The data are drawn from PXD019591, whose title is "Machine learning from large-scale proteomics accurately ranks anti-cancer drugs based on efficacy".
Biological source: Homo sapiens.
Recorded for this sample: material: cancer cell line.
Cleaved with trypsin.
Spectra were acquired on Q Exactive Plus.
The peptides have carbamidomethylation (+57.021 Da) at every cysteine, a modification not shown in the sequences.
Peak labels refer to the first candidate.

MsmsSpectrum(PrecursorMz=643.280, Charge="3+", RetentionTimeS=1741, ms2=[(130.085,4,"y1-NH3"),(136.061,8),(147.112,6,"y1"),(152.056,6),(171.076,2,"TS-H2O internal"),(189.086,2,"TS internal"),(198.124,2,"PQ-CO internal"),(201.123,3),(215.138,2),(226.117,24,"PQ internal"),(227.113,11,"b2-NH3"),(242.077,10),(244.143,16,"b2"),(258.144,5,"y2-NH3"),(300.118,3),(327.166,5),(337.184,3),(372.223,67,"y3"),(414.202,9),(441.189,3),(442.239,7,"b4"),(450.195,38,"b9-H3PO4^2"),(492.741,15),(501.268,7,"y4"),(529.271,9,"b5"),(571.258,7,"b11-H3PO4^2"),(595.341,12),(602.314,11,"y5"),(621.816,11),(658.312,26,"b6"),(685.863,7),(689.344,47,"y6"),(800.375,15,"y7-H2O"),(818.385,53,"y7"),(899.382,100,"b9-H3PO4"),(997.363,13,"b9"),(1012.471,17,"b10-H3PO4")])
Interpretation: SRPTSEGS[Phospho]DIESTEPQK
Est. probability: 98%
Molecular formula: C74H123N22O36P; Monoisotopic mass: 1926.8208 Da; Matched intensity: 84%; Cleavages seen: 11 of 16; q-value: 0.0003; Protein match: La-related protein 7 (LARP7, Q4G0J3); Residues: 254-270; Observed mass: 1926.818 Da